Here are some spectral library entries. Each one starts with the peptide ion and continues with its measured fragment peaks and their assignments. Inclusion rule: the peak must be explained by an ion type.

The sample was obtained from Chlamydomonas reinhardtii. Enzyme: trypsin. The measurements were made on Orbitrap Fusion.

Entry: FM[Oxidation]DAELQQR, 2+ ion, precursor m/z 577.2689
120.081/0.40 = imm(F)
231.112/0.10 = b2-CH4SO+
295.110/0.15 = b2+
503.734/0.12 = y8++
544.320/0.18 = y4+
545.270/0.41 = parent-CH4SO++
673.363/0.24 = y5+
744.399/0.23 = y6+
859.427/1.00 = y7+
Posterior probability: 99%

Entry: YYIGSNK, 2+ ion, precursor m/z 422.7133
129.102/0.17 = y1-H2O+
130.086/0.05 = y1-NH3+
136.076/1.00 = imm(Y)
147.113/0.09 = y1+
261.155/0.08 = y2+
299.139/0.61 = a2+
327.134/0.06 = b2+
348.187/0.08 = y3+
387.199/0.04 = y4-H2O+
405.209/0.26 = y4+
500.283/0.06 = y5-H2O+
518.293/0.48 = y5+
681.355/0.13 = y6+
Posterior probability: 99%

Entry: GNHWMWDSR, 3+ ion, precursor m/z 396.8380
110.071/0.20 = imm(H)
159.092/0.62 = imm(W)
175.119/0.45 = y1+
262.151/1.00 = y2+
273.618/0.14 = y4-NH3++
291.120/0.17 = b3-H2O+
309.130/0.19 = b3+
377.177/0.41 = y3+
495.209/0.15 = b4+
563.256/0.36 = y4+
Posterior probability: 99%

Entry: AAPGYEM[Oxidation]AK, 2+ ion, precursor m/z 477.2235
115.087/0.03 = a2+
129.102/0.05 = y1-H2O+
136.076/0.03 = imm(Y)
143.081/0.04 = b2+
147.113/0.03 = y1+
155.081/0.06 = internal PG
301.187/0.03 = y3-CH4SO+
365.185/0.04 = y3+
374.187/0.18 = y7-CH4SO++
397.181/0.04 = y7-H2O++
406.186/1.00 = y7++
494.227/0.03 = y4+
650.315/0.12 = y6-CH4SO+
657.293/0.03 = y5+
714.313/0.26 = y6+
747.368/0.06 = y7-CH4SO+
811.366/0.09 = y7+
Posterior probability: 99%